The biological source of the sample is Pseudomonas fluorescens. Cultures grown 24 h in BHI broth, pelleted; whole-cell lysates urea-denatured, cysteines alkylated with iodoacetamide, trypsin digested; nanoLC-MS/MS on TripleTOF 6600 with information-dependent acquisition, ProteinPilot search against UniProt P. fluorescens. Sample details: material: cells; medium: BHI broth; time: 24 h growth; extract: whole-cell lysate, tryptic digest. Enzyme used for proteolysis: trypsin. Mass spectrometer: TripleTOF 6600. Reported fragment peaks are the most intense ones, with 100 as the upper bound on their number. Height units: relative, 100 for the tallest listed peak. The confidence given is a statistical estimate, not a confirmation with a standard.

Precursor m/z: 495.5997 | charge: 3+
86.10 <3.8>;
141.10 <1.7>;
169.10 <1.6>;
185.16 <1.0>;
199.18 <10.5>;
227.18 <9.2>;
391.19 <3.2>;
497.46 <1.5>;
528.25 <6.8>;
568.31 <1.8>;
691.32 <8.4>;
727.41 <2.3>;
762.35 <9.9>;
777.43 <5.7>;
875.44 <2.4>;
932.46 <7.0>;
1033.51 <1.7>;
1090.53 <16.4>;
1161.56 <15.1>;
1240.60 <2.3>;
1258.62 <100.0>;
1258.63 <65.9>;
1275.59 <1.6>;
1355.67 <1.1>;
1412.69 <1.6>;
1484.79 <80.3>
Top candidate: LIPAGTGLAYHSER (99%)
Modifications: none; Theoretical neutral mass: 1483.7783 Da; Precursor error: -0.7 ppm; Bond coverage: 10 of 13; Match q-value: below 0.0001; Precursor neutral mass: 1483.777 Da; Order taken from the database: S12-R14
Assigned peaks: 1258.62 [y12], 1484.79 [precursor], 1090.53 [y10], 1161.56 [y11], 199.18 [a2], 762.35 [y6], 227.18 [b2], 691.32 [y5], 932.46 [y8], 528.25 [y4], 86.10 [imm L/I], 391.19 [y3], 875.44 [y7], 1240.60 [y12-18], 141.10 [internal PA-28], 1033.51 [y9], 169.10 [internal PA]